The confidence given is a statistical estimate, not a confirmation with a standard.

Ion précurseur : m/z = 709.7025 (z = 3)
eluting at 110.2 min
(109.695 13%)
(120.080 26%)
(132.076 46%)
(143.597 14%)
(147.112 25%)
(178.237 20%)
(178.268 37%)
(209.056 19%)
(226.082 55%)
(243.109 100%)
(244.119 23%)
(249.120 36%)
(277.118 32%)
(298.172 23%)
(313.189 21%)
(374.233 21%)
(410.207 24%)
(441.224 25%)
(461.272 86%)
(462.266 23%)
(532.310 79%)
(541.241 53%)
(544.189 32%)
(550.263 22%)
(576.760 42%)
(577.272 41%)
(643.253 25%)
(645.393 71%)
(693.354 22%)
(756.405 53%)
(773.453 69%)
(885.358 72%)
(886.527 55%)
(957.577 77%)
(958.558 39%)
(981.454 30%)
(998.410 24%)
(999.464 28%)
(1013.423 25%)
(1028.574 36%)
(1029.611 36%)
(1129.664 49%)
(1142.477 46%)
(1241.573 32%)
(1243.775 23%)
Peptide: NQPESDDVLTAALQLASNLK
Match confidence: very strong, 99%
Other possibilities: -
Mods: none
Calculated mass: 2126.0855 Da
Residues whose order the peaks leave open: N1-Q2, P3-V8, T10-A11, N18-L19
Interpreted peaks:
* 147.11 = y1
* 374.23 = y3
* 461.27 = y4
* 532.31 = y5
* 645.39 = y6
* 773.45 = y7
* 886.53 = y8
* 957.58 = y9
* 1129.66 = y11
* 243.11 = b2
* 885.36 = b8
* 1241.57 = b12
* 226.08 = b2-17
* 313.19 = internal ALQ
* 544.19 = internal PESDD
* 643.25 = internal PESDDV

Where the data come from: Yeast (Saccharomyces cerevisiae) strains expressing HA-tagged Tom40 or a Tom40-18 variant were compared with a pdr5-deletion strain carrying the empty p426-ADH vector, four replicates each. The design likely probes proteins associated with the mitochondrial outer membrane translocase Tom40. Sample conditions: organism: Saccharomyces cerevisiae. Protease used: trypsin. Fragmentation was done with HCD.